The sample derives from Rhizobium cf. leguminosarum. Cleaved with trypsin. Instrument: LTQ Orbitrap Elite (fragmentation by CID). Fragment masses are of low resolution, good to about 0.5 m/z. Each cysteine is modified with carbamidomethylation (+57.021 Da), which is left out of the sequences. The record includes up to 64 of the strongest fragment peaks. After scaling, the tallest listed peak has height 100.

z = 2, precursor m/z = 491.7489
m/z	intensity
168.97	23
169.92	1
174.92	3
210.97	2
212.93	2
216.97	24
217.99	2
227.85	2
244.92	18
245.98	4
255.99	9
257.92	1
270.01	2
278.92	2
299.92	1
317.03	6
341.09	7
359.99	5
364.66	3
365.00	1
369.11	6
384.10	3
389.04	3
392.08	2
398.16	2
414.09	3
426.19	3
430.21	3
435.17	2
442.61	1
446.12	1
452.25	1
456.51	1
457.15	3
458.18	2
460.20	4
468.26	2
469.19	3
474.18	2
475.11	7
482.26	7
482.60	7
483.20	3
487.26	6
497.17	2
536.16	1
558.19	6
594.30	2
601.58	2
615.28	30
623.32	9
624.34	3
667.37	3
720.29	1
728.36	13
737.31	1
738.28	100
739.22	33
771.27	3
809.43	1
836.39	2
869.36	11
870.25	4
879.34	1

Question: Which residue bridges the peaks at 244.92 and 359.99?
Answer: A gap of 115.07 fits aspartate (D), residue mass 115.03.

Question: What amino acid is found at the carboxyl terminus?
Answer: Lysine, symbol K.

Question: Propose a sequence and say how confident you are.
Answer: LMDYALEK (99%)

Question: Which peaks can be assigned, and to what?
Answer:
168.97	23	unknown
169.92	1	unknown
174.92	3	unknown
210.97	2	unknown
212.93	2	unknown
216.97	24	a2
217.99	2	unknown
227.85	2	unknown
244.92	18	b2
245.98	4	unknown
255.99	9	unknown
257.92	1	unknown
270.01	2	unknown
278.92	2	unknown
299.92	1	unknown
317.03	6	unknown
341.09	7	unknown
359.99	5	b3
364.66	3	unknown
365.00	1	unknown
369.11	6	unknown
384.10	3	unknown
389.04	3	y3
392.08	2	unknown
398.16	2	unknown
414.09	3	unknown
426.19	3	unknown
430.21	3	unknown
435.17	2	y7 2+
442.61	1	unknown
446.12	1	unknown
452.25	1	unknown
456.51	1	unknown
457.15	3	unknown
458.18	2	unknown
460.20	4	y4
468.26	2	unknown
469.19	3	unknown
474.18	2	unknown
475.11	7	unknown
482.26	7	unknown
482.60	7	unknown
483.20	3	unknown
487.26	6	unknown
497.17	2	unknown
536.16	1	unknown
558.19	6	unknown
594.30	2	unknown
601.58	2	unknown
615.28	30	unknown
623.32	9	y5
624.34	3	y5 13C
667.37	3	unknown
720.29	1	unknown
728.36	13	unknown
737.31	1	unknown
738.28	100	y6
739.22	33	y6 13C
771.27	3	unknown
809.43	1	unknown
836.39	2	b7
869.36	11	y7
870.25	4	y7 13C
879.34	1	unknown

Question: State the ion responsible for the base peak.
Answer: The ion observed at m/z 738.28 is y6. It represents the last 6 residues (DYALEK), charge 1+.

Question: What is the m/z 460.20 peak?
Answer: That peak, m/z 460.20, is y4: the last 4 residues (ALEK), charge 1+.